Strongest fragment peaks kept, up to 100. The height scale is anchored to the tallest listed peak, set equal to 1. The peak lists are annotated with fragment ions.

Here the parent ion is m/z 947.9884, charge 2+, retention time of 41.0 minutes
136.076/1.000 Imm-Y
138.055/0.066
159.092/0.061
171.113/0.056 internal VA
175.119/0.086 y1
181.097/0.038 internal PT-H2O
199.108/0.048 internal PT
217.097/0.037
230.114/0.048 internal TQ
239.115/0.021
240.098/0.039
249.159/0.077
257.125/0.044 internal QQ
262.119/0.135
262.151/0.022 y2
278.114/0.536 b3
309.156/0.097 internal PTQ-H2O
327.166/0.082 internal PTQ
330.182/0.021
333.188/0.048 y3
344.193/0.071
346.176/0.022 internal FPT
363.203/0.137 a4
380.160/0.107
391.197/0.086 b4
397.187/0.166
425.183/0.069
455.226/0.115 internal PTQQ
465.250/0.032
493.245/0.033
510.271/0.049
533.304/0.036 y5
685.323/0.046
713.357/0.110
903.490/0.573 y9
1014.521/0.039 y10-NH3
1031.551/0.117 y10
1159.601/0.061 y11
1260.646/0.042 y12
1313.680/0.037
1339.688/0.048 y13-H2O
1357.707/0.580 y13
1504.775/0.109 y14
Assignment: GGYIFPTQQPATTTVASR
Estimated confidence: 99%
Formula: C84H131N23O27; Calculated monoisotopic mass: 1893.9585 Da; Mass error: +2.0 ppm; Explained intensity: 78%; Bonds covered: 11 of 17; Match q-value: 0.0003; Order not shown by the fragments: G1-Y3, P10-T13, T14-V15

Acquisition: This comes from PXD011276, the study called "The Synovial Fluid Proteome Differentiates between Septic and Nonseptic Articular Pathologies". The sample was sourced from Equus caballus. The study profiles the equine synovial fluid proteome to find protein markers that separate septic from non-septic joint disease, and osteoarthritis from osteochondrosis. Synovial fluid from clinically diagnosed horses and from healthy abattoir joints was compared by label-free quantitative proteomics. The runs here cover the healthy, osteoarthritis and osteochondrosis groups. Recorded for this sample: material: synovial fluid; health: osteoarthritis; extract: ProteoMiner low-abundance protein enrichment, on-bead tryptic digest. The proteins underwent trypsin digestion. The mass spectrometer used for acquisition was Q Exactive.